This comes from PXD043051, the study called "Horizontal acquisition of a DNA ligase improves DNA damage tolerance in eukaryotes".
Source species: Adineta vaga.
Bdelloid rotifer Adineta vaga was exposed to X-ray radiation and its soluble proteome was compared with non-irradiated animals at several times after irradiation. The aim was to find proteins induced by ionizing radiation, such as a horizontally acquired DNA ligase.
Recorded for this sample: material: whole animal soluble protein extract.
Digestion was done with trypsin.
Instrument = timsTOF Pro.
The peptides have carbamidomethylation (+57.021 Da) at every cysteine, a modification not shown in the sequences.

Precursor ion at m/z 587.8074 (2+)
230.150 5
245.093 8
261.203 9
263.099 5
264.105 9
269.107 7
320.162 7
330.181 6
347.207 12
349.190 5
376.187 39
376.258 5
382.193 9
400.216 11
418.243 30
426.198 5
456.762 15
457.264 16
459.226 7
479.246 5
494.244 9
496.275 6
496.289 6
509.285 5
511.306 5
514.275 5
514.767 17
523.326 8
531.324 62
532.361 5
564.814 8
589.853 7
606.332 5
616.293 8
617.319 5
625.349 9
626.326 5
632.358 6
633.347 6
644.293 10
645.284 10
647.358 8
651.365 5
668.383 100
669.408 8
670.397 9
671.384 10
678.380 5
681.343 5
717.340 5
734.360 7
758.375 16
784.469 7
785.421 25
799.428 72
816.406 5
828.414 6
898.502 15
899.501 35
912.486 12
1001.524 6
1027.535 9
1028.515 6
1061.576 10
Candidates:
  FDIMHLAATR	almost certain
Formula: C52H83N15O14S
Precursor error: +3.2 ppm
Intensity explained: 54%
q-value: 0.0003
Observed mass: 1173.600 Da
Residues whose order the peaks leave open: A8-R10
Peak identities:
230.150 5 ?
245.093 8 b2-H2O
261.203 9 ?
263.099 5 b2
264.105 9 ?
269.107 7 int MH
320.162 7 ?
330.181 6 y3-NH3
347.207 12 y3
349.190 5 ?
376.187 39 b3
376.258 5 ?
382.193 9 int IMH
400.216 11 y7²⁺
418.243 30 y4
426.198 5 ?
456.762 15 y8²⁺
457.264 16 y8²⁺ iso1
459.226 7 ?
479.246 5 ?
494.244 9 ?
496.275 6 ?
496.289 6 ?
509.285 5 ?
511.306 5 ?
514.275 5 y9²⁺
514.767 17 ?
523.326 8 ?
531.324 62 y5
532.361 5 ?
564.814 8 ?
589.853 7 ?
606.332 5 ?
616.293 8 a5
617.319 5 ?
625.349 9 ?
626.326 5 ?
632.358 6 ?
633.347 6 ?
644.293 10 b5
645.284 10 ?
647.358 8 ?
651.365 5 y6-NH3
668.383 100 y6
669.408 8 ?
670.397 9 ?
671.384 10 ?
678.380 5 ?
681.343 5 ?
717.340 5 ?
734.360 7 ?
758.375 16 ?
784.469 7 ?
785.421 25 ?
799.428 72 y7
816.406 5 ?
828.414 6 b7
898.502 15 ?
899.501 35 ?
912.486 12 ?
1001.524 6 ?
1027.535 9 y9
1028.515 6 ?
1061.576 10 ?